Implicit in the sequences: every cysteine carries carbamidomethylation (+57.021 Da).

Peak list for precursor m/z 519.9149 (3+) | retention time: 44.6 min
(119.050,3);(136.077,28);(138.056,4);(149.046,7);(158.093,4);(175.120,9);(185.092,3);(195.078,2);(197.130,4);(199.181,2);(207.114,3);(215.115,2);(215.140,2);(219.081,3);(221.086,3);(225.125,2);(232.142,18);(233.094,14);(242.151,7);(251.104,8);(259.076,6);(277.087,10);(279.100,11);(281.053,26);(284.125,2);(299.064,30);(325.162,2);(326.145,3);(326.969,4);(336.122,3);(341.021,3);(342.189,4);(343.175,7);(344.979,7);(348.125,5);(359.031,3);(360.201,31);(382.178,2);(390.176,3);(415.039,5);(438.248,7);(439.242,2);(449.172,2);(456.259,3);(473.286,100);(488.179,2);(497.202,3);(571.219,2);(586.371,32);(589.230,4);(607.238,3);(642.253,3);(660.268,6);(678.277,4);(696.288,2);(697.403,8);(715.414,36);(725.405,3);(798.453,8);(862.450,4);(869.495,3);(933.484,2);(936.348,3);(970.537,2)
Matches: {"YDGSTTAM[+15.9949]EILQGR": "high"}
Error: +5.6 ppm
Matched intensity: 68%
Backbone bonds with an ion: 10 of 13
Protein: WW domain-containing oxidoreductase (WWOX, Q9NZC7)
Position in protein: 107-120
Protein's organism: Homo sapiens
Residues the ladder does not order: Y1-D2, S4-T6
Explained peaks:
- 136.08: imm Y
- 158.09: y1-NH3
- 175.12: y1
- 215.12: y2-NH3
- 219.08: internal-AM[+15.9949]
- 232.14: y2
- 242.15: internal-LQ
- 251.10: a2
- 259.08: internal-M[+15.9949]E-H2O
- 277.09: internal-M[+15.9949]E
- 279.10: b2
- 336.12: b3
- 342.19: y3-H2O
- 343.18: y3-NH3
- 348.13: internal-AM[+15.9949]E
- 360.20: y3
- 449.17: internal-TAM[+15.9949]E
- 456.26: y4-NH3
- 473.29: y4
- 586.37: y5
- 607.24: b6-H2O
- 678.28: b7-H2O
- 696.29: b7
- 697.40: y6-H2O
- 715.41: y6
- 798.45: y7-CH4SO
- 862.45: y7
- 869.50: y8-CH4SO
- 933.48: y8
- 970.54: y9-CH4SO

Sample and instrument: The biological source of the sample is Homo sapiens. Protease for the digest: trypsin. Fragmentation by HCD.